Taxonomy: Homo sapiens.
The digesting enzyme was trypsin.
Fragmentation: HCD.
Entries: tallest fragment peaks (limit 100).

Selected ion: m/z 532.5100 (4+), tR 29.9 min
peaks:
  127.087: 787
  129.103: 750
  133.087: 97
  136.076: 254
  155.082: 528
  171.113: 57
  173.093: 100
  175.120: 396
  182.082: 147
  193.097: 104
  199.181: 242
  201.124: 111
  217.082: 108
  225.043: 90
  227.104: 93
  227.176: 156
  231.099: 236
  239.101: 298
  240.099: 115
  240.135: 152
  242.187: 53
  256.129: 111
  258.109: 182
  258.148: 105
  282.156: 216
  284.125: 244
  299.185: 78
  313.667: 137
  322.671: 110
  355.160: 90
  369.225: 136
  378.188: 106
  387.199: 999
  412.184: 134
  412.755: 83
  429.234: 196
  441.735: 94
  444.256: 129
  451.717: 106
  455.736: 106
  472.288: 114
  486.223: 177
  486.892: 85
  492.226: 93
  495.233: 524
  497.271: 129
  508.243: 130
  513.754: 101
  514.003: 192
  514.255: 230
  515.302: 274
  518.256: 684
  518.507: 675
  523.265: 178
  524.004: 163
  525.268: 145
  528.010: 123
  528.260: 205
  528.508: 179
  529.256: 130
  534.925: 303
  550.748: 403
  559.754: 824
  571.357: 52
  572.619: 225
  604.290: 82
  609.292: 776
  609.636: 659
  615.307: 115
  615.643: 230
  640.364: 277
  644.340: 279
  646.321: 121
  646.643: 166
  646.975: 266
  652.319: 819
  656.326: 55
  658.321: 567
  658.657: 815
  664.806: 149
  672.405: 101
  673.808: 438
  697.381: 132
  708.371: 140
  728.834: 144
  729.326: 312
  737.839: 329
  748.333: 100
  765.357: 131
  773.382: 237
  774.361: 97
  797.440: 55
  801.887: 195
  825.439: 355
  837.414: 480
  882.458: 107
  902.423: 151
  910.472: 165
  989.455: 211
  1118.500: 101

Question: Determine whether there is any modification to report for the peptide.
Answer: No, none to report.

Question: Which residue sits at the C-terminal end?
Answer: Arginine, written R.

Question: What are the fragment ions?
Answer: y3 (387.199); y9²⁺ (559.754); y16³⁺ M+1 (658.657); a2 (127.087); y10²⁺ (609.292); y17⁴⁺ (518.256); y17⁴⁺ M+1 (518.507); y16³⁺ (658.321); b2 (155.082); y8²⁺ (495.233); y11²⁺ (673.808); y9-H2O²⁺ (550.748); y1 (175.120); y12²⁺ (737.839); y12-NH3²⁺ (729.326); y13³⁺ (534.925); y5 (644.340); b3 (284.125); y6 (773.382); y15³⁺ M+1 (615.643); y14³⁺ (572.619); y8 (989.455); parent-NH3⁴⁺ (528.260); y13²⁺ (801.887); internal EQ (258.109); parent-NH3⁴⁺ M+1 (528.508); y8-H2O²⁺ (486.223); b8 (910.472); y7 (902.423); y11-H2O²⁺ (664.806); b5 (525.268); y12-H2O²⁺ (728.834); y5-H2O²⁺ (313.667); b4 (412.184); b5-NH3 (508.243); a5 (497.271); parent-H2O⁴⁺ (528.010); y15³⁺ (615.307); internal EQ-H2O (240.099); a3 (256.129); y5²⁺ (322.671); internal ES (217.082); y6-H2O²⁺ (378.188); y7²⁺ (451.717); b8²⁺ (455.736); y4²⁺ (258.148); y9 (1118.500); internal PE (227.104); y12³⁺ (492.226); internal PEQ (355.160); internal IK (242.187)

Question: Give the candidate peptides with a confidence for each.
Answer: GPEQIKQEVESEEEKPDR
Conf.: 0.99